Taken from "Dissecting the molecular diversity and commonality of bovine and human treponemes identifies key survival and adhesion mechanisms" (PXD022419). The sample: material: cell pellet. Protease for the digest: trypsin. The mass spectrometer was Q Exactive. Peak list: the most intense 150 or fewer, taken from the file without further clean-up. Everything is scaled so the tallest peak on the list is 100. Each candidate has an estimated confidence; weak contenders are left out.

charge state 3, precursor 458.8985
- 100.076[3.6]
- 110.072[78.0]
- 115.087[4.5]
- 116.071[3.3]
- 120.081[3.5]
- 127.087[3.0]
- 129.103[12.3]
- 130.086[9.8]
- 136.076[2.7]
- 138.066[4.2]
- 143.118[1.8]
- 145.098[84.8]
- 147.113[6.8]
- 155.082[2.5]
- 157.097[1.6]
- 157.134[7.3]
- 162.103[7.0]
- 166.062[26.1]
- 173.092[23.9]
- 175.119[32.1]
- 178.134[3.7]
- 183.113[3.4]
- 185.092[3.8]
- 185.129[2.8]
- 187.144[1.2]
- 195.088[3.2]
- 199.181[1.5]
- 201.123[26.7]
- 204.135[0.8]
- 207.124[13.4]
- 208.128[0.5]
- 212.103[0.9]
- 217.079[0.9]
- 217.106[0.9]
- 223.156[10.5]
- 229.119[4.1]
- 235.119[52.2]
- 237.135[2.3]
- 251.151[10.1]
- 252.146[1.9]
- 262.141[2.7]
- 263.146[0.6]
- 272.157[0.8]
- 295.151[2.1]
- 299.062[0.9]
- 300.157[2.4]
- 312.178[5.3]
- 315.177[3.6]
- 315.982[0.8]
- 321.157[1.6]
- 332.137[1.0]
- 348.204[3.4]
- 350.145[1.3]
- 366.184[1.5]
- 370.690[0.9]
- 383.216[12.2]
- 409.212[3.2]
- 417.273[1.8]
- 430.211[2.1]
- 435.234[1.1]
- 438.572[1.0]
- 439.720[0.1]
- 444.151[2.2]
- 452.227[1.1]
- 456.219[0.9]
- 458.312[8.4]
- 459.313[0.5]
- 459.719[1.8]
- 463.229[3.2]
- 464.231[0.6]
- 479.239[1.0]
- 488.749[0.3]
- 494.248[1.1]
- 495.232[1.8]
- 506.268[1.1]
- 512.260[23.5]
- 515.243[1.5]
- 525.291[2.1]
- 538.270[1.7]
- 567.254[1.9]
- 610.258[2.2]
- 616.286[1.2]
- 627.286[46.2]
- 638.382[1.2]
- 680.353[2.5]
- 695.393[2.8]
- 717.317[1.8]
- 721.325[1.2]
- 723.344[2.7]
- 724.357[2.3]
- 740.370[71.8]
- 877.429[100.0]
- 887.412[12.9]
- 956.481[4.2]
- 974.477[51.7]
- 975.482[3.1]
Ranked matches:
- TALDPHLDEAHR (0.99)
Mods: none | Formula: C58H91N19O20 | Calculated monoisotopic mass: 1373.6688 Da | Precursor error: +3.6 ppm | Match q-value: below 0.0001 | Precursor neutral mass: 1373.674 Da
Explained peaks:
- 175.119: y1
- 312.178: y2
- 383.216: y3
- 512.260: y4
- 627.286: y5
- 740.370: y6
- 370.690: y6(2+)
- 877.429: y7
- 974.477: y8
- 173.092: b2
- 295.151: y2-NH3
- 494.248: y4-H2O
- 495.232: y4-NH3
- 610.258: y5-NH3
- 723.344: y6-NH3
- 430.211: y7-H2O(2+)
- 155.082: b2-H2O
- 145.098: a2
- 157.134: int AL-CO
- 185.129: int AL
- 201.123: int LD-CO
- 207.124: int PH-CO
- 223.156: int HL-CO
- 229.119: int LD
- 235.119: int PH
- 251.151: int HL
- 300.157: int ALD
- 348.204: int PHL
- 350.145: int DPH
- 463.229: int LDPH
- 110.072: imm H
- 208.128: int PH-CO 13C
- 464.231: int LDPH 13C
- 975.482: y8 13C